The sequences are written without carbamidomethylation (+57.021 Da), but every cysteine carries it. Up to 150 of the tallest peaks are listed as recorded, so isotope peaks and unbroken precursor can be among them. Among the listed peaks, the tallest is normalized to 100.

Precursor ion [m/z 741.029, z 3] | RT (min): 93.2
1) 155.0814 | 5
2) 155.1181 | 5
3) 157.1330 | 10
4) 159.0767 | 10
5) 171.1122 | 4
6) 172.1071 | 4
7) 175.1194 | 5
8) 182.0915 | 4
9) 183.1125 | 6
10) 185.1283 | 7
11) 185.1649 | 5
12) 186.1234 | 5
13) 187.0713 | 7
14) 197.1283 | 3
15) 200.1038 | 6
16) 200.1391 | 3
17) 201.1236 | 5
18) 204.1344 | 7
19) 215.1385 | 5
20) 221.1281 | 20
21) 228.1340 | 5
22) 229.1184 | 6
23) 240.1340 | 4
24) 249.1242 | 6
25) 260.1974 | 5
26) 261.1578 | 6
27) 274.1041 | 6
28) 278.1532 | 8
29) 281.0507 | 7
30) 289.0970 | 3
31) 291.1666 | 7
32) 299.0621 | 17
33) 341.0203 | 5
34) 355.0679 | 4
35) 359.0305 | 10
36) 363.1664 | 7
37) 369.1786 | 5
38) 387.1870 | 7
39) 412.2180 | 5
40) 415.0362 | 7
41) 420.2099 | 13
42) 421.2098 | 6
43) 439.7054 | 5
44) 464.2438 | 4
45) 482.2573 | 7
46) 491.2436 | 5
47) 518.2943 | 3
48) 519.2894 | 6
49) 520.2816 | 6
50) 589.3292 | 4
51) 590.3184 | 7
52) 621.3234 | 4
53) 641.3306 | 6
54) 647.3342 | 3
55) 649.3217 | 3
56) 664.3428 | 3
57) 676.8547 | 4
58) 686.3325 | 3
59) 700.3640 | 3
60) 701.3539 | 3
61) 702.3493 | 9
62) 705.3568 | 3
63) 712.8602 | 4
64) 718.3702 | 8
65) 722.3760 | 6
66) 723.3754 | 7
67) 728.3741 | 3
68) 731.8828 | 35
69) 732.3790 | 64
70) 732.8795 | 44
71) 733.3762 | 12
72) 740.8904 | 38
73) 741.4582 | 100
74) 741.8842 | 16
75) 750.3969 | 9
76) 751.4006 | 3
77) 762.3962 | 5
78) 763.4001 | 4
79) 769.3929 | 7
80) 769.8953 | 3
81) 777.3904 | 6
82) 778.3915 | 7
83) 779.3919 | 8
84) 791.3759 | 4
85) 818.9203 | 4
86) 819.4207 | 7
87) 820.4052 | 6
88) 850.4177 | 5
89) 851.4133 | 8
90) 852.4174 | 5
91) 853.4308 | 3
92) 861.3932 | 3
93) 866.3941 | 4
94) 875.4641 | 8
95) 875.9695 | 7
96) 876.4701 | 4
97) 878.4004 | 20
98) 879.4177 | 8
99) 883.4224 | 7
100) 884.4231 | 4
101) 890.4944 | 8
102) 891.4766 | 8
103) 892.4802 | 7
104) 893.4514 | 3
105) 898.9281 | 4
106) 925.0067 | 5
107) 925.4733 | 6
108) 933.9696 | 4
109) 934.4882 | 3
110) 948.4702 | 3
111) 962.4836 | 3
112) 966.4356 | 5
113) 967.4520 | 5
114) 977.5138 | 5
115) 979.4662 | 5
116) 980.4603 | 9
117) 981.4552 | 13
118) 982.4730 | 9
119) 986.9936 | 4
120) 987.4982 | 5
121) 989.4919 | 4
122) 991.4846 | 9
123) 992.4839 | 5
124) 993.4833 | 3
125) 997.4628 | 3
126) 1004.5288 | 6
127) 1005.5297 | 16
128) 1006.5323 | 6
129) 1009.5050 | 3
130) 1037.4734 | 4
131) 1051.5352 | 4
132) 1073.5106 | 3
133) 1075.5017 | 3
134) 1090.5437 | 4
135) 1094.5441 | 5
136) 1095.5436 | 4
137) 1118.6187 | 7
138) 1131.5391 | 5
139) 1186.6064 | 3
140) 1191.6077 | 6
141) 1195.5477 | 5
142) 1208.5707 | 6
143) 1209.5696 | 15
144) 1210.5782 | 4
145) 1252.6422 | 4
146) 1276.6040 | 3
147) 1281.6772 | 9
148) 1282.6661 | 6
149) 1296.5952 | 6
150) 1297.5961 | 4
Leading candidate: TFPTVNPSTGEVICQVAEGSK
Estimated confidence: probable, 90%
Elemental formula: C95H153N25O34S; Intensity explained: 14%; Bonds covered: 10 of 20; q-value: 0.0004; Stretches of unproven order: T1-F2, P3-T9, G10-E11, G19-K21
Peak annotations: 221.13 a2, 249.12 b2, 291.17 y3, 420.21 y4, 421.21 y4+i, 439.71 y8^2, 491.24 y5, 590.32 y6, 700.36 y7-H2O, 701.35 y7-NH3, 718.37 y7, 861.39 y8-NH3, 878.40 y8, 879.42 y17-NH3^2, 986.99 y19^2, 987.50 y19^2+i, 991.48 y9, 992.48 y9+i, 993.48 y9+2i, 1051.54 y20-H2O^2, 1073.51 y10-NH3, 1090.54 y10, 1131.54 b11, 1276.60 y12

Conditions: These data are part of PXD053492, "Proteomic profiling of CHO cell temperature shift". Organism of origin: Cricetulus griseus. The sample: strain: CHO-K1 (monoclonal antibody producing); material: cells; medium: SFM-II; treatment: 37 °C (no shift). The digest was prepared with trypsin. Which instrument and fragmentation? Orbitrap Eclipse and HCD.